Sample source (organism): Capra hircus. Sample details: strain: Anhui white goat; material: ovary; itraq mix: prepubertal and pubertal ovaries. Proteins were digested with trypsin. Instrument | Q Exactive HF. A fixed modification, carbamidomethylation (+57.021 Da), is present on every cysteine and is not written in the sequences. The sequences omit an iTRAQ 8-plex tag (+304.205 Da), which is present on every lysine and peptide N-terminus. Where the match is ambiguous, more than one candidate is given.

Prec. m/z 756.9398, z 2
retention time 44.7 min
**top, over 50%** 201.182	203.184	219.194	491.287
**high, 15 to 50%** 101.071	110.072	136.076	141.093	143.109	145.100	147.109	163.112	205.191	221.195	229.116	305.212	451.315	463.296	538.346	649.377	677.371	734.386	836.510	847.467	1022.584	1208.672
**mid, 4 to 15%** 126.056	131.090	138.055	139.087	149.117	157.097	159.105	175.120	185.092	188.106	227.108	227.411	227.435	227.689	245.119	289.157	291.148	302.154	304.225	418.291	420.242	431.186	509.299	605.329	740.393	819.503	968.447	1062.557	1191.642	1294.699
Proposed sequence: WWGLQSK
Conf.: 99%
Modifications: only the fixed ones
Theoretical neutral mass: 1511.8710 Da
Mass error: -3.9 ppm
Explained intensity: 27%
Taxon: Capra hircus
Labelled peaks: imm Q (101.071); cleaved tag (305.212); y1 (451.315); a1 (463.296); b1 (491.287); y2 (538.346); a2 (649.377); b2 (677.371); b3 (734.386); y5 (836.510); b4 (847.467); y6 (1022.584); b6 (1062.557)